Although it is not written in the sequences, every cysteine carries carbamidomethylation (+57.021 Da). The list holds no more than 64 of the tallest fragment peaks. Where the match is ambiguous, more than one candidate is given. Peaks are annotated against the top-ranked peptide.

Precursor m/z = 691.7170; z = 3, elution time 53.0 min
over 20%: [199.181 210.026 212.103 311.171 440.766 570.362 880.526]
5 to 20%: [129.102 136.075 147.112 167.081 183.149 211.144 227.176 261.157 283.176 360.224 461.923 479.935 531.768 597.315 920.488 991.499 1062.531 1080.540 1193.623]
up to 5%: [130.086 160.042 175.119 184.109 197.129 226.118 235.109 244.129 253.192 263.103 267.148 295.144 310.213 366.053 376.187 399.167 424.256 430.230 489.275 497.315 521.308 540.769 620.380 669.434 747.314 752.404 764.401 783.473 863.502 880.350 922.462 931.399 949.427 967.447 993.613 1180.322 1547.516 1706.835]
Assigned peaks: y1-H2O 129.102; y1-NH3 130.086; y1 147.112; internal LP-CO 183.149; internal PN-CO 184.109; internal VP 197.129; a2 199.181; internal LP 211.144; internal PN 212.103; b2 227.176; internal FD-CO 235.109; y2-NH3 244.129; y2 261.157; internal FD 263.103; internal VPI 310.213; internal PNV 311.171; y3 360.224; internal LFD 376.187; internal LPNV 424.256; y8^2 440.766; b4 489.275; y9^2 497.315; internal PNVPI 521.308; y5 570.362; internal PNVPIV 620.380; y6 669.434; b6 764.401; y7 783.473; y8-NH3 863.502; y8 880.526; b8 922.462; b9-H2O 991.499; y9 993.613; b10-H2O 1062.531; b10 1080.540; b11 1193.623
Proposed sequence: LLFDFQSASALPNVPIVNK
Conf.: 99%
Matched intensity: 72% | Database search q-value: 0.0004 | Source protein: RCR-type E3 ubiquitin transferase (DDB_G0284853, Q54P29) | Location: 1967-1985 | Organism: Dictyostelium discoideum | Precursor neutral mass: 2072.129 Da | Order not fixed by the main ion series: F3-D4, F5-Q6, S7-A8, S9-A10, P15-I16

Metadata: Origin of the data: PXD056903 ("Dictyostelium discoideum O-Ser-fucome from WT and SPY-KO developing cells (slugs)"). Sample origin: Dictyostelium discoideum. O-fucosylated proteins of Dictyostelium discoideum slugs were captured by immunoprecipitation with anti-O-Ser-fucose antibodies. Wild-type AX3 was compared with a spy knockout lacking the O-fucosyltransferase, using three biological replicates with three technical replicates each. Experimental condition: strain: AX3; genotype: wild type; treatment: immunoprecipitation with anti-O-Ser-fucose antibody; extract: anti-FOS immunoprecipitate. Cleavage enzyme: trypsin. For these measurements the instrument was Q Exactive Plus and fragmentation was done by HCD.